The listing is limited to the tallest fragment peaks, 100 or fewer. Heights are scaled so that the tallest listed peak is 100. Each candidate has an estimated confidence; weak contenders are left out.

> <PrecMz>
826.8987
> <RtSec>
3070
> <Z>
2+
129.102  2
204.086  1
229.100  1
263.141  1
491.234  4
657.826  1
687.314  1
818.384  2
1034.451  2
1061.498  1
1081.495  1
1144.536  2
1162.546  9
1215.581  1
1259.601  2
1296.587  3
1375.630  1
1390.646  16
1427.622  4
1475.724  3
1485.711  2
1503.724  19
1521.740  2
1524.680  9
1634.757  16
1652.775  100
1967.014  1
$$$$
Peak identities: 263.14 y2, 491.23 y4, 687.31 b12-NH3++, 818.38 prec-NH3++, 1061.50 b9, 1081.50 y9, 1144.54 b10-H2O, 1162.55 b10, 1259.60 b11, 1296.59 y11, 1390.65 b12, 1427.62 y12, 1475.72 a13, 1485.71 b13-H2O, 1503.72 b13, 1524.68 y13, 1652.78 prec
Leading candidate: KPMSQMRMATPMLM (prob. 99%)
Elemental formula: C68H121N19O18S5; Monoisotopic mass: 1651.7741 Da; Mass error: +5.3 ppm; Intensity explained: 86%; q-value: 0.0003

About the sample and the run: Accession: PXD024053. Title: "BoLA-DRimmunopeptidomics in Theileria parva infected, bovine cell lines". Species sampled: Bos taurus. Sample preparation did not include digestion with a protease.